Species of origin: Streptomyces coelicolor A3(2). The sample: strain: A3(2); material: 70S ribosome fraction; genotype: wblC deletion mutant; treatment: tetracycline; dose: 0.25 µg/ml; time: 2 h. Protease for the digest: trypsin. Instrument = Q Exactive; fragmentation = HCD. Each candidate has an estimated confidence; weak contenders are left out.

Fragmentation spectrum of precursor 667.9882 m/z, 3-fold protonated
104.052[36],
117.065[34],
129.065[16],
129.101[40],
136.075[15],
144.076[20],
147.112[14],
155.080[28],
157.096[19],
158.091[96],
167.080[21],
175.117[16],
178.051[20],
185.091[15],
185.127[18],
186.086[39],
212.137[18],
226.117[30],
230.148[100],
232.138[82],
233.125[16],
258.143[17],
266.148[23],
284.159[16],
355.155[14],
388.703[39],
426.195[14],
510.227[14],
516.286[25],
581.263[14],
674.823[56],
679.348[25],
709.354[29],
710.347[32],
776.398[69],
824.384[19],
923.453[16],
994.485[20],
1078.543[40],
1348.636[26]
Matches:
1. (+57.02)-GAGGPSVAPGAEAVDKAYDGR (60%)
Fragment annotation: 136.075 [immonium Y]; 158.091 [a2]; 175.117 [y1]; 186.086 [b2]; 226.117 [internal-APG]; 232.138 [y2]; 258.143 [internal-SVA]; 266.148 [internal-PSV-H2O]; 284.159 [internal-PSV]; 355.155 [internal-PGAE]; 426.195 [internal-PGAEA]; 510.227 [y4]; 581.263 [y5]; 674.823 [y13++]; 709.354 [y6]; 710.347 [y14++]; 824.384 [y7]; 923.453 [y8]; 994.485 [y9]; 1348.636 [y13]